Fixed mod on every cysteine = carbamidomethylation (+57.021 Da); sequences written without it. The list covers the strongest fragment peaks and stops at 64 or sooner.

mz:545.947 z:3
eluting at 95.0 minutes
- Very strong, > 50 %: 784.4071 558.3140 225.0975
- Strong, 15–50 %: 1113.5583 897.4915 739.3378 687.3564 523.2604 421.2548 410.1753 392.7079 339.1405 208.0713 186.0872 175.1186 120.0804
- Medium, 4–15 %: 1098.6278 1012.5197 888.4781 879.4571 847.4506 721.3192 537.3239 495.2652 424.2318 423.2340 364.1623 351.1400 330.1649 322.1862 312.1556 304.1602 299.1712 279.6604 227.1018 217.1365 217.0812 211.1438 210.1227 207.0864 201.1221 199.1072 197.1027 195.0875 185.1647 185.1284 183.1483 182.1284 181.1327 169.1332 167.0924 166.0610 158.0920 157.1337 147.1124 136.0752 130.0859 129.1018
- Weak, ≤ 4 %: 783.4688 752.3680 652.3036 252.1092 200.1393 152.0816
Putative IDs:
1. SHNAITDLPEHVFR - 0.99
Calculated monoisotopic mass: 1634.8165 Da
Precursor neutral mass: 1634.819 Da
Termini: one end was not made by the enzyme
Stretches of unproven order: S1-H2
Peak identities: 784.4071 y6, 225.0975 b2, 558.3140 y4, 410.1753 b4, 687.3564 y5, 739.3378 b7, 421.2548 y3, 392.7079 y6^2, 175.1186 y1, 1113.5583 y9, 186.0872 NA internal, 339.1405 b3, 897.4915 y7, 523.2604 b5, 120.0804 imm(F), 279.6604 y4^2, 197.1027 a2, 158.0920 y1-NH3, 1012.5197 y8, 322.1862 y2, 299.1712 NAI internal, 183.1483 LP-CO internal, 227.1018 PE internal, 199.1072 PE-CO internal, 157.1337 AI-CO internal, 721.3192 b7-H2O, 495.2652 a5, 211.1438 LP internal, 364.1623 PEH internal, 217.0812 TD internal, 330.1649 ITD internal, 312.1556 ITD-H2O internal, 207.0864 b2-H2O, 185.1284 AI internal, 252.1092 HN internal

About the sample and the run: The proteins underwent trypsin digestion. Spectrometer: Q Exactive Plus.